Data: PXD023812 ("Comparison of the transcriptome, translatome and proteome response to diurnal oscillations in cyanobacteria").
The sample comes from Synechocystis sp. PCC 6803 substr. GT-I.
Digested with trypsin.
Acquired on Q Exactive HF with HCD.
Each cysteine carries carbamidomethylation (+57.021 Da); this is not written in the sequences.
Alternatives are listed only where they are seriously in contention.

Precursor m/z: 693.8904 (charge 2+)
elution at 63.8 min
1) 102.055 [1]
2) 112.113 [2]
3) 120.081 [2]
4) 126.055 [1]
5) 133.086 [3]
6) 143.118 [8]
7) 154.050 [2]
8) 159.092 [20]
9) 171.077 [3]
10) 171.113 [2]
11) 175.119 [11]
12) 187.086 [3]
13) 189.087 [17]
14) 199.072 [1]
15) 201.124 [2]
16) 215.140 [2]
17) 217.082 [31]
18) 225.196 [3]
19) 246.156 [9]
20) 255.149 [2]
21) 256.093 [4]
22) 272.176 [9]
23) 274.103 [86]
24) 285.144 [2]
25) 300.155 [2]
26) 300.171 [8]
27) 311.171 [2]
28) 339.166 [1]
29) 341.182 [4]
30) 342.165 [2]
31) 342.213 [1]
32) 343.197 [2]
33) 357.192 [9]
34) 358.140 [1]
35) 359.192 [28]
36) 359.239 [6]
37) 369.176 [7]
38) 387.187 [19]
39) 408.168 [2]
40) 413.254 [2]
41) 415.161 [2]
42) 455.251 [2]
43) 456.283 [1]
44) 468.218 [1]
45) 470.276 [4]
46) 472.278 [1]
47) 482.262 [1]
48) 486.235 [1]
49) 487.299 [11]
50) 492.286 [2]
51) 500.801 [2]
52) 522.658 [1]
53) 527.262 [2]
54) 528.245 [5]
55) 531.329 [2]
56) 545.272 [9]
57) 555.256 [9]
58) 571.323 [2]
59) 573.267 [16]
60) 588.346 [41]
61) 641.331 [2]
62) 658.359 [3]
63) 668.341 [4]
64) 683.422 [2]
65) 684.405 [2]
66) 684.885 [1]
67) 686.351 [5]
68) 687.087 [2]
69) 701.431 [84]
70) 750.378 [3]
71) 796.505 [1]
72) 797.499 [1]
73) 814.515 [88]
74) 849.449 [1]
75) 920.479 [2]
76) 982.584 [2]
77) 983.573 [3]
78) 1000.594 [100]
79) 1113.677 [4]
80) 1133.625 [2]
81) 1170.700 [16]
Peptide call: SEGLWILTQLAR - 99%
Elemental formula: C63H103N17O18
Share of listed intensity explained: 91%
Bond coverage: 10 of 11
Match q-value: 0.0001
Source protein: Nitrate import ATP-binding protein NrtC (nrtC, P73450)
Organism: Synechocystis sp.
Residues the ladder does not order: S1-E2
Labelled peaks:
175.119  y1
246.156  y2
359.239  y3
487.299  y4
588.346  y5
701.431  y6
814.515  y7
1000.594  y8
500.801  y8^2
1113.677  y9
1170.700  y10
217.082  b2
274.103  b3
387.187  b4
573.267  b5
686.351  b6
342.213  y3-NH3
470.276  y4-NH3
571.323  y5-NH3
683.422  y6-H2O
684.405  y6-NH3
796.505  y7-H2O
982.584  y8-H2O
983.573  y8-NH3
492.286  y8-NH3^2
199.072  b2-H2O
256.093  b3-H2O
369.176  b4-H2O
555.256  b5-H2O
668.341  b6-H2O
189.087  a2
359.192  a4
545.272  a5
658.359  a6
684.885  precursor-H2O^2
143.118  int GL-CO
171.113  int GL
215.140  int LT
272.176  int LW-CO
300.155  int EGL
300.171  int LW
343.197  int LTQ
357.192  int GLW
413.254  int LWI
456.283  int ILTQ
486.235  int EGLW
102.055  imm. E
159.092  imm. W